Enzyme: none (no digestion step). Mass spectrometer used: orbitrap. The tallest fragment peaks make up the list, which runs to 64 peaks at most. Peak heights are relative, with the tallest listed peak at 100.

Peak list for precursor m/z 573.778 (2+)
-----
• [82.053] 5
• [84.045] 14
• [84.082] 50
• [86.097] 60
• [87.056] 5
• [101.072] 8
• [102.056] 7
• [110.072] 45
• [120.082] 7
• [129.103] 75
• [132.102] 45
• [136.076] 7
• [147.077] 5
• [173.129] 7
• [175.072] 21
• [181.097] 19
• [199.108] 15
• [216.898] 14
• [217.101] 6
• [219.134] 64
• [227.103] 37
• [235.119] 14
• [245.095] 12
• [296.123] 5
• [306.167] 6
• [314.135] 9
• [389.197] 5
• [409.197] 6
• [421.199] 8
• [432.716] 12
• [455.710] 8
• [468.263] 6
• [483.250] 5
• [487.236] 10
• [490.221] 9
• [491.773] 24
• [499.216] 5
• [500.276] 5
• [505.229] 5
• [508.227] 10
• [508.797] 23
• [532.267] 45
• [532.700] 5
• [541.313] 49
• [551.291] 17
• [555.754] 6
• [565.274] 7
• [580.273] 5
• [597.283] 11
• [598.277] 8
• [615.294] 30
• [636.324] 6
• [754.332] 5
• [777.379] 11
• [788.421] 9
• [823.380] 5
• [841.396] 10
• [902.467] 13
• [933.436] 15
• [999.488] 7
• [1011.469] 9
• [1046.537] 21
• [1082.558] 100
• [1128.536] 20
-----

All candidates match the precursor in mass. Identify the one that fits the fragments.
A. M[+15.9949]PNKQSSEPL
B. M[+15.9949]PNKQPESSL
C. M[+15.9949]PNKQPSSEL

Candidate B. Matched b and y ions: 8 for A, 12 for B and 8 for C.

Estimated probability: 99%
Marked peaks: 132.102 y1 | 219.134 y2 | 306.167 y3 | 532.267 y5 | 788.421 y7 | 902.467 y8 | 245.095 b2 | 487.236 b4 | 615.294 b5 | 841.396 b7 | 421.199 b7++ | 508.227 b9++ | 181.097 b2-CH4SO | 597.283 b5-H2O | 598.277 b5-NH3 | 823.380 b7-H2O | 455.710 b8-H2O++ | 217.101 a2 | 565.274 parent-NH3++ | 296.123 internal PES-H2O | 314.135 internal PES | 84.045 imm(E-H2O) | 84.082 imm(K-NH3) | 86.097 imm(L/I) | 87.056 imm(N) | 101.072 imm(Q) | 102.056 imm(E)